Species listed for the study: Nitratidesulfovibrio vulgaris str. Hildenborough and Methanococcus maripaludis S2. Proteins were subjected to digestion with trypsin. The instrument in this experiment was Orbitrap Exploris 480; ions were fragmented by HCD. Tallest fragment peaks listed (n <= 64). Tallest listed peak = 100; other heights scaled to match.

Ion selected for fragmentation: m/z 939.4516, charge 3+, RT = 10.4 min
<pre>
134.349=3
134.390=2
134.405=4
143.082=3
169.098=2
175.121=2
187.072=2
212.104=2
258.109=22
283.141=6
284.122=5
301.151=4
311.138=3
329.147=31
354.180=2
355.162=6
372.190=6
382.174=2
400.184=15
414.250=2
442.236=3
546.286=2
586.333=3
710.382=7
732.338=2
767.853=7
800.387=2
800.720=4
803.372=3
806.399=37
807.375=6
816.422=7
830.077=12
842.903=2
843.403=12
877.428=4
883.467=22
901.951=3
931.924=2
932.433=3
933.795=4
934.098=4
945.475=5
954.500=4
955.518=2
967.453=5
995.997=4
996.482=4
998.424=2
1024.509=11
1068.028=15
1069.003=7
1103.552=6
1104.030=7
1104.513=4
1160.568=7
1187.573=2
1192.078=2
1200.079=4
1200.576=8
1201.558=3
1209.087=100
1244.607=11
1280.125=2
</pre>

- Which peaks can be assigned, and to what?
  {"y1 +R": 175.121, "y4 +PAA": 414.250, "y6 +TA": 586.333, "y9 +PAE": 883.467, "y9^2": 442.236, "y10 +A": 954.500, "y11^2 +H": 546.286, "y14^2 +RAT": 710.382, "y16^2 +PD": 816.422, "y18^2 +GN": 901.951, "y19^2 +S": 945.475, "y20^2 +T": 995.997, "y21^2 +G": 1024.509, "y22^2 +S": 1068.028, "y23^2 +A": 1103.552, "y24^2 +N": 1160.568, "y25^2 +P": 1209.087, "y26^2 +A": 1244.607, "y27^2 +A": 1280.125, "y28^3 +A": 877.428, "b2 +AD": 187.072, "b3 +A": 258.109, "b4 +A": 329.147, "b5 +A": 400.184, "b20^2": 931.924, "b21^2 +A": 967.453, "y25-18^2": 1200.079, "y25-17^2": 1200.576, "b4-18": 311.138, "b5-18": 382.174, "a4": 301.151, "a5": 372.190, "precursor-17^3": 933.795, "internal AA": 143.082, "internal AP": 169.098, "internal PN": 212.104, "internal APN": 283.141, "internal AAPN": 354.180, "b20^2 M+1": 932.433}

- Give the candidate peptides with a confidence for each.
  ADAAAPNASGTSGNPDRATHAPAETAPAAR - 0.99